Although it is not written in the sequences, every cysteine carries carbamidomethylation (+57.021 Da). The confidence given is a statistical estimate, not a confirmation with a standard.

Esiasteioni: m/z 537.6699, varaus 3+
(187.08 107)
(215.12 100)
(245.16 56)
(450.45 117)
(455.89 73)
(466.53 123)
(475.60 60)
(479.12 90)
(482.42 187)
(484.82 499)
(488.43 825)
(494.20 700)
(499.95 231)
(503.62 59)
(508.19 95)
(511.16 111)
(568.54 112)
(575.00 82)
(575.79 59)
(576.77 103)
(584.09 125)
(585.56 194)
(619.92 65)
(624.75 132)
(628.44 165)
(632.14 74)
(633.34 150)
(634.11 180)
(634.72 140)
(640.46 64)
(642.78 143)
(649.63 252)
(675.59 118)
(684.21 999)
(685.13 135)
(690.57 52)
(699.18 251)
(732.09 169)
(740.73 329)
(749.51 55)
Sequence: DVVKVVTRNLNKII (0.99)
Modifications: none
Molecular formula: C72H131N21O20
Calculated monoisotopic mass: 1609.9879 Da
Mass error: -0.0 ppm
Intensity explained: 43%
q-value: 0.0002
Species: Schizosaccharomyces pombe
Measured neutral mass: 1609.988 Da
Order not fixed by the main ion series: D1-V2, T7-N11
Ion assignments:
187.08  a2 or y3²⁺
215.12  b2
245.16  y2
466.53  y12³⁺
494.20  b13³⁺
585.56  y10²⁺
619.92  b11²⁺
640.46  b6
649.63  y11²⁺
684.21  b12²⁺
699.18  y12²⁺
740.73  b13²⁺

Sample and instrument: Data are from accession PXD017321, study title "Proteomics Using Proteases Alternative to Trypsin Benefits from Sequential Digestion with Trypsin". The sample was sourced from Schizosaccharomyces pombe OY26. Sample details: strain: oy26; material: whole cell lysate; extract: in-gel digest with AspN. Enzyme used for proteolysis: Asp-N. Acquisition: CID on LTQ Orbitrap Elite. The fragment scans are low resolution (about ±0.5 m/z).